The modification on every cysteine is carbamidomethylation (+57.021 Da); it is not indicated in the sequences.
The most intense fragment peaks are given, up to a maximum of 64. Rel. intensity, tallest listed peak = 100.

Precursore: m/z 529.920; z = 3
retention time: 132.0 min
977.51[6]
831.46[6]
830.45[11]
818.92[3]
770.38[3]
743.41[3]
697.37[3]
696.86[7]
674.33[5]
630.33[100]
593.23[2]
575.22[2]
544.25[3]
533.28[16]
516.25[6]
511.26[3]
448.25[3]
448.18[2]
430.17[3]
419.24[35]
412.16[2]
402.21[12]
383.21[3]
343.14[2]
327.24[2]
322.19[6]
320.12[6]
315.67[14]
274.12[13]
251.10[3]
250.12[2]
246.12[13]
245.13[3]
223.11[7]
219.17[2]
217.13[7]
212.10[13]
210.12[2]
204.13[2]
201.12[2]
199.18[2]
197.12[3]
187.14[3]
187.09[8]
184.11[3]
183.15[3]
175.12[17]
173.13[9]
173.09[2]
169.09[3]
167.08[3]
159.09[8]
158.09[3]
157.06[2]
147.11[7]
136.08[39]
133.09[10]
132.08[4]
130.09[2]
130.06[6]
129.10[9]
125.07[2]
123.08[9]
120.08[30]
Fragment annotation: y1 +R 175.12 | y2 +F 322.19 | y3 +P 419.24 | y3^2 210.12 | y4 +N 533.28 | y5 +P 630.33 | y5^2 315.67 | y6 +L 743.41 | y7 +S 830.45 | y8 +F 977.51 | b2 +SW 274.12 | b4 +SS 448.18 | y1-17 158.09 | y3-17 402.21 | y4-17 516.25 | b3-18 343.14 | b4-18 430.17 | b5-18 593.23 | a2 246.12 | int SL-28 173.13 | int PN-28 184.11 | int SL 201.12 | int PN 212.10 | int PF-28 217.13 | int SY-28 223.11 | int PF 245.13 | int SY 251.10 | F immonium 120.08 | Y immonium 136.08 | W immonium 159.09
Ranked matches:
#1 SWSSYFSLPNPFR: 90%
PTMs: none; Molecular formula: C76H102N18O20; Calculated mass: 1586.7518 Da; Backbone bonds with an ion: 10 of 12; From protein: Insulin receptor substrate 4 (IRS4, O14654); Neutral mass: 1586.738 Da; Order taken from the database: S1-W2

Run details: Sample: Homo sapiens. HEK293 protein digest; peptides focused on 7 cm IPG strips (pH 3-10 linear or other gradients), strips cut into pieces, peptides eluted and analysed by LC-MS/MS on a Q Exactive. Conditions of this sample: run type: fraction series; strain: HEK293; material: cells; dose: 1 mg peptide; fraction: 06. Proteins were proteolysed with trypsin. Acquired with HCD fragmentation.